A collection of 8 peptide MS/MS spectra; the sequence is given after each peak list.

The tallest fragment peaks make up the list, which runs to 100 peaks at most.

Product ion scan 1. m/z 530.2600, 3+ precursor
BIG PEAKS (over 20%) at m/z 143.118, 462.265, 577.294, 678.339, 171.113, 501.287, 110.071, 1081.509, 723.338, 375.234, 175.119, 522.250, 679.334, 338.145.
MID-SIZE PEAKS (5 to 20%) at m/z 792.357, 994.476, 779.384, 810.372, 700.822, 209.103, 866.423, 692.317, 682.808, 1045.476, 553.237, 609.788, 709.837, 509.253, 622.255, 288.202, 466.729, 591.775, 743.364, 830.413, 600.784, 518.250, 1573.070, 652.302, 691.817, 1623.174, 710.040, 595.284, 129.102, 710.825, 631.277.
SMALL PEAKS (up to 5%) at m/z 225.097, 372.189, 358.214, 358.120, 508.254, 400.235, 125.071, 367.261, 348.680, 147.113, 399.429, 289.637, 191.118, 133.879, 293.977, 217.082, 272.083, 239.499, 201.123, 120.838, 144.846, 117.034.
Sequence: AVEAHSGASTTDSSLR - 99%
Marked peaks: 110.07 is Imm-H | 143.12 is a2 | 171.11 is b2 | 175.12 is y1 | 201.12 is internal SL | 209.10 is internal AH | 217.08 is internal TD | 225.10 is internal HS | 288.20 is y2 | 338.15 is internal EAH | 375.23 is y3 | 462.27 is y4 | 508.25 is b5 | 577.29 is y5 | 595.28 is b6 | 600.78 is y12-H2O^2 | 609.79 is y12^2 | 652.30 is b7 | 678.34 is y6 | 700.82 is y14-H2O^2 | 723.34 is b8 | 779.38 is y7 | 792.36 is b9-H2O | 810.37 is b9 | 866.42 is y8 | 994.48 is y10 | 1081.51 is y11

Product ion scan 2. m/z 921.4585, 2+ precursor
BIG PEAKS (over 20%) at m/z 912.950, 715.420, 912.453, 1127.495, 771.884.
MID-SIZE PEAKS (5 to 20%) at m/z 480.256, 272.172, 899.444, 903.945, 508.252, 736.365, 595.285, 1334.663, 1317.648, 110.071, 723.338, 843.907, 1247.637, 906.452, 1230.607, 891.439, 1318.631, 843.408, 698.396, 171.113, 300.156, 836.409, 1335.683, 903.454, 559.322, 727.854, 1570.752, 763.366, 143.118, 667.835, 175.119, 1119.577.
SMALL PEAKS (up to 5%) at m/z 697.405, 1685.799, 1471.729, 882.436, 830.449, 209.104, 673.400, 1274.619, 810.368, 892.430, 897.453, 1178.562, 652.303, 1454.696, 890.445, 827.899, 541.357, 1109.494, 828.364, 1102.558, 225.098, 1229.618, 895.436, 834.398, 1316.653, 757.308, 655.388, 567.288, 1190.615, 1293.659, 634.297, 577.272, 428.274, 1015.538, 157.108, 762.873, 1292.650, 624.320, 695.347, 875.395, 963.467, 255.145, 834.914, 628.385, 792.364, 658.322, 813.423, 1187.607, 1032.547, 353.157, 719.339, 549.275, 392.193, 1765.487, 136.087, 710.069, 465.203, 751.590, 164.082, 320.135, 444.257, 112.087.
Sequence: AVEAHSGASTTDSSLRPR - 99%
Marked peaks: 110.07 is Imm-H | 112.09 is Imm-R-NH3 | 143.12 is a2 | 157.11 is y1-H2O | 171.11 is b2 | 175.12 is y1 | 209.10 is internal AH | 225.10 is internal HS | 255.15 is y2-NH3 | 272.17 is y2 | 300.16 is b3 | 353.16 is internal AHSG | 428.27 is y3 | 444.26 is internal SSLR | 480.26 is a5 | 508.25 is b5 | 541.36 is y4 | 567.29 is a6 | 577.27 is b6-H2O | 595.29 is b6 | 624.32 is y12^2 | 628.39 is y5 | 634.30 is b7-H2O | 652.30 is b7 | 667.84 is y13^2 | 695.35 is a8 | 697.41 is y6-H2O | 698.40 is y6-NH3 | 715.42 is y6 | 723.34 is b8 | 727.85 is y14-NH3^2 | 736.37 is y14^2 | 762.87 is y15-H2O^2 | 763.37 is y15-NH3^2 | 771.88 is y15^2 | 792.36 is b9-H2O | 810.37 is b9 | 813.42 is y7-NH3 | 827.90 is y16-NH3^2 | 830.45 is y7 | 834.40 is b17^2 | 836.41 is y16^2 | 912.45 is precursor-H2O^2 | 912.95 is precursor-NH3^2 | 1032.55 is y9 | 1102.56 is y10-NH3 | 1109.49 is b12-H2O | 1119.58 is y10 | 1127.50 is b12 | 1190.62 is y11 | 1229.62 is y12-H2O | 1230.61 is y12-NH3 | 1247.64 is y12 | 1316.65 is y13-H2O | 1317.65 is y13-NH3 | 1334.66 is y13 | 1454.70 is y14-NH3 | 1471.73 is y14 | 1570.75 is b16

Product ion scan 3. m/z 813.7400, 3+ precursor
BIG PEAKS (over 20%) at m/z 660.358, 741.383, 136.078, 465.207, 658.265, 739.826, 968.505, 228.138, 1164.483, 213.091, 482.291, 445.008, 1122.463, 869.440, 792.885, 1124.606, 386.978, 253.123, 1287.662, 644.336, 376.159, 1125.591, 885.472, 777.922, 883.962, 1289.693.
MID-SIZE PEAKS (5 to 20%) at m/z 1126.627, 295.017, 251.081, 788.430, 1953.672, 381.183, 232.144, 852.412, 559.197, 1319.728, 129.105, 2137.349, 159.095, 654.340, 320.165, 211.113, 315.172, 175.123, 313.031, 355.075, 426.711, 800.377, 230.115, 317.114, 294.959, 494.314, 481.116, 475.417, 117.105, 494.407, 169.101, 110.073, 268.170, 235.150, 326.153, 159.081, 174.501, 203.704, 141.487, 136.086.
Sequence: [+42.0106]-RVQSC[+57.0215]PDPAVYGVVQSGDHIGR - 90%
Marked peaks: 110.07 is Imm-H | 136.08 is Imm-Y | 175.12 is y1 | 232.14 is y2 | 426.71 is y8-NH3^2 | 482.29 is y4 | 644.34 is y12^2 | 654.34 is y6 | 777.92 is y15^2 | 852.41 is y8-NH3 | 869.44 is y8 | 883.96 is y17^2 | 968.51 is y9 | 1124.61 is y11 | 1287.66 is y12

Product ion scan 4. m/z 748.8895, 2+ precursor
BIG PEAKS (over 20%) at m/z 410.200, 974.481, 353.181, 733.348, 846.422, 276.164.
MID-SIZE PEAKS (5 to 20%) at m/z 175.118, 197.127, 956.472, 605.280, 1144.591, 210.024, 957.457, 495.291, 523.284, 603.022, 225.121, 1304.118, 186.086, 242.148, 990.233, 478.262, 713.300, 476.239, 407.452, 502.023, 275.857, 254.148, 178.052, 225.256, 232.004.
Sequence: [-17.0265]-QLQGIQIQEAETR - 99%
Marked peaks: 175.12 is y1 | 186.09 is internal QG | 197.13 is a2 | 225.12 is b2 | 242.15 is internal LQ | 276.16 is y2 | 353.18 is b3 | 410.20 is b4 | 476.24 is y4 | 495.29 is a5 | 523.28 is b5 | 605.28 is y5 | 733.35 is y6 | 846.42 is y7 | 956.47 is y8-H2O | 957.46 is y8-NH3 | 974.48 is y8 | 1144.59 is y10

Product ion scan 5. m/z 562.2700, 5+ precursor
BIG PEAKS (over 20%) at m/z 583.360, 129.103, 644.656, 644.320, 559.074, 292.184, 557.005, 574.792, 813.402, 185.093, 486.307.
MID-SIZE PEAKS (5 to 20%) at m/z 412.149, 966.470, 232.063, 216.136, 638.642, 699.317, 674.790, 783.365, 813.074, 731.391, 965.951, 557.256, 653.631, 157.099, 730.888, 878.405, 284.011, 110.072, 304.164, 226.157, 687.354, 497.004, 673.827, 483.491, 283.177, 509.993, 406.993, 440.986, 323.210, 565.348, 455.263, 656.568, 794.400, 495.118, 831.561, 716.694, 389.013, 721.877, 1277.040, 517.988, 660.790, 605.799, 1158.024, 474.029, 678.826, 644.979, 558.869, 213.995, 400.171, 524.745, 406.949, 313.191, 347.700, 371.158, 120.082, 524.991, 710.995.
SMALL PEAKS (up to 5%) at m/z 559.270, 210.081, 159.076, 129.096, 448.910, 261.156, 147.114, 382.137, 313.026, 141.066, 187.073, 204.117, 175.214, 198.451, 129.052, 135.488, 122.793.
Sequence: PSGEGSFSKPGDGGSPSKPSDHEPPKNK - 90%
Marked peaks: 110.07 is Imm-H | 120.08 is Imm-F | 129.10 is y1-H2O | 147.11 is y1 | 157.10 is a2 | 185.09 is b2 | 261.16 is y2 | 283.18 is internal KPG | 292.18 is y5^2 | 313.19 is internal SKP | 323.21 is internal PPK | 347.70 is y6-H2O^2 | 371.16 is b4 | 382.14 is internal DHE | 486.31 is y4 | 558.87 is precursor-NH3^5 | 574.79 is y10^2 | 583.36 is y5 | 644.32 is y19^3 | 644.66 is y19^3 iso1 | 653.63 is b21^3 | 699.32 is b22^3 | 721.88 is y13-H2O^2 | 730.89 is y13^2 | 731.39 is y13^2 iso1 | 794.40 is y15-NH3^2 | 813.07 is y24^3 | 813.40 is y24^3 iso1

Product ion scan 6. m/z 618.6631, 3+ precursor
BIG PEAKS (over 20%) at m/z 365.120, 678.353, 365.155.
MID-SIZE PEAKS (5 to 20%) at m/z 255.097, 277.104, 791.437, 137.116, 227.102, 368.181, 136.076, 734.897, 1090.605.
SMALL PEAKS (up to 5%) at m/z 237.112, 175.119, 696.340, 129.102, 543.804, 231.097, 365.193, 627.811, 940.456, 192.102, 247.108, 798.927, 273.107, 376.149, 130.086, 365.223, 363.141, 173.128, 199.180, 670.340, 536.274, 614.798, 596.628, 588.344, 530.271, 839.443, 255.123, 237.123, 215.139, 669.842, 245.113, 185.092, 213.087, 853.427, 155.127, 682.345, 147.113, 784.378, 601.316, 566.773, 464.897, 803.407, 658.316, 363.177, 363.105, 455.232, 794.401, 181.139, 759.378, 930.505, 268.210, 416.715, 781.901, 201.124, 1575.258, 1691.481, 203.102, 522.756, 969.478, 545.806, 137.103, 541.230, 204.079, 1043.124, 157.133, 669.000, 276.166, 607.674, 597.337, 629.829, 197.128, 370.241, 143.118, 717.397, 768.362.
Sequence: [+42.0106]-TELLPGDRDNLAIQTR - 99%
Marked peaks: 175.12 is y1 | 245.11 is a2 | 255.10 is b2-H2O | 273.11 is b2 | 276.17 is y2 | 368.18 is b3-H2O | 543.80 is y9^2 | 588.34 is y5 | 601.32 is y10^2 | 629.83 is y11^2 | 669.84 is y12-NH3^2 | 670.34 is y12-NH3^2 iso1 | 678.35 is y12^2 | 734.90 is y13^2 | 791.44 is y14^2 | 930.51 is y8

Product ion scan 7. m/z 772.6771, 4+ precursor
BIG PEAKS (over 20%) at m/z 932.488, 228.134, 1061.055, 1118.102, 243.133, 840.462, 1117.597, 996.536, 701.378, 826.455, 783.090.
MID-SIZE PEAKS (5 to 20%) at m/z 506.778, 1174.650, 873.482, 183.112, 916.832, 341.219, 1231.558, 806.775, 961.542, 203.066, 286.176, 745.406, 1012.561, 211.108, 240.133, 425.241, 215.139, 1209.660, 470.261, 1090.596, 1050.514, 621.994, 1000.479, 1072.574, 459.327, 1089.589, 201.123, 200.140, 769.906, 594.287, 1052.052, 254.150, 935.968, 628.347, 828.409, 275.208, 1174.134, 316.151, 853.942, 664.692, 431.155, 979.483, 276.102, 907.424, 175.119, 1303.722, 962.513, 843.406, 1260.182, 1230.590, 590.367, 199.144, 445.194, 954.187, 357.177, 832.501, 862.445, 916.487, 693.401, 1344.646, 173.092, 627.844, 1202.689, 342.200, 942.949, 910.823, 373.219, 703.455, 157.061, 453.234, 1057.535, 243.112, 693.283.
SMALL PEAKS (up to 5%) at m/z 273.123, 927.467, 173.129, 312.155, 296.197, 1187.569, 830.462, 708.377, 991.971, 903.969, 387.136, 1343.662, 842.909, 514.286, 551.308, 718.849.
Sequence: LNLEVTALIEKPDIHFLEPLESGRPTR - 99%
Marked peaks: 173.09 is internal TA | 173.13 is internal VT-CO | 175.12 is y1 | 183.11 is internal VT-H2O | 200.14 is a2 | 201.12 is internal VT | 211.11 is b2-NH3 | 215.14 is internal LE-CO | 228.13 is b2 | 243.13 is internal LE | 286.18 is internal TAL | 341.22 is b3 | 342.20 is internal LEV | 357.18 is internal NLE | 373.22 is y3 | 453.23 is b4-NH3 | 470.26 is b4 | 506.78 is y9^2 | 551.31 is y14^3 | 621.99 is y16^3 | 627.84 is y11^2 | 628.35 is y11^2 iso1 | 664.69 is y17^3 | 701.38 is y12^2 | 745.41 is y19^3 | 769.91 is y13^2 | 783.09 is y20^3 | 806.78 is y21^3 | 826.46 is y14^2 | 840.46 is y22^3 | 873.48 is y23^3 | 916.49 is y24^3 | 932.49 is y16^2 | 954.19 is y25^3 | 996.54 is y17^2 | 1012.56 is y9 | 1052.05 is y18-H2O^2 | 1061.06 is y18^2 | 1117.60 is y19^2 | 1118.10 is y19^2 iso1 | 1174.13 is y20^2 | 1209.66 is y21^2 | 1260.18 is y22^2

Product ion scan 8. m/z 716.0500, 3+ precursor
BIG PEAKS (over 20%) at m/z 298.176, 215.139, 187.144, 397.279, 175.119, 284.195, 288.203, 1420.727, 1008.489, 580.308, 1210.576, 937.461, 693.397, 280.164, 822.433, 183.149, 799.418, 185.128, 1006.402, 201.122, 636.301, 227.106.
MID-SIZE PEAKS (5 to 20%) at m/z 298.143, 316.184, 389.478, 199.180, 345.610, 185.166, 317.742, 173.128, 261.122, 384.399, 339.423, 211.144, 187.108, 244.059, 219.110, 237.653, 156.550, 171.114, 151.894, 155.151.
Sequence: TLTLPSLPLN[+0.9840]SADEIYELR - 90%; TLTLPSLPLNSADEIYELR isolated at M+1 - 5%
The 1 Da shift has two readings: isotope or deamidation.
Marked peaks for the leading candidate: 173.13 is internal SL-CO | 175.12 is y1 | 183.15 is internal LP-CO | 187.14 is a2 | 201.12 is internal SL | 211.14 is internal LP | 215.14 is b2 | 288.20 is y2 | 298.18 is b3-H2O | 316.18 is b3 | 580.31 is y4 | 693.40 is y5 | 822.43 is y6 | 937.46 is y7 | 1008.49 is y8

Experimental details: Species: Homo sapiens. Enzymatic digestion was performed using trypsin. Fragmentation used: HCD.